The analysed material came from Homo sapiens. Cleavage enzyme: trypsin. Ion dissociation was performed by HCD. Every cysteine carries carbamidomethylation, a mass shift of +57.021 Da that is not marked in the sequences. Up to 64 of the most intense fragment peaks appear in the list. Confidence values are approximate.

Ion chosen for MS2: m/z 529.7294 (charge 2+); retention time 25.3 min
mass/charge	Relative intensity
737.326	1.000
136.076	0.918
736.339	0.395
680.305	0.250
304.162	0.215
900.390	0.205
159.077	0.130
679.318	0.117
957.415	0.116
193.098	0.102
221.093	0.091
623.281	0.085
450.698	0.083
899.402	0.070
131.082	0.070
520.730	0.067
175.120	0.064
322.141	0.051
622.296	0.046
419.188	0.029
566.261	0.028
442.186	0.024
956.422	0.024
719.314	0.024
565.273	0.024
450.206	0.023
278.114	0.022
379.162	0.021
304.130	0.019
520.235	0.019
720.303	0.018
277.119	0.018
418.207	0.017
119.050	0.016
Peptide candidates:
1. TGYGGGFN[Deamidated]ER, probability 0.99
Mods: deamidation on N8 | Elemental formula: C45H63N13O17 | Monoisotopic mass: 1057.4465 Da | Precursor mass error: -2.1 ppm | Share of listed intensity explained: 83% | Bond coverage: 9 of 9 | Protein match: Zinc finger Ran-binding domain-containing protein 2 (ZRANB2, O95218) | Residues: 100-109 | Precursor neutral mass: 1057.444 Da | Order not shown by the fragments: none
Matched peaks: y7 = 737.326, immonium Y = 136.076, y6 = 680.305, y2 = 304.162, y8 = 900.390, b2 = 159.077, y9 = 957.415, int GY-CO = 193.098, int GY = 221.093, y5 = 623.281, y8^2 = 450.698, a2 = 131.082, precursor-H2O^2 = 520.730, y1 = 175.120, b3 = 322.141, y3 = 419.188, y4 = 566.261, y8-NH3^2 = 442.186, y7-H2O = 719.314, int GYG = 278.114, b4 = 379.162, b3-H2O = 304.130, y7-NH3 = 720.303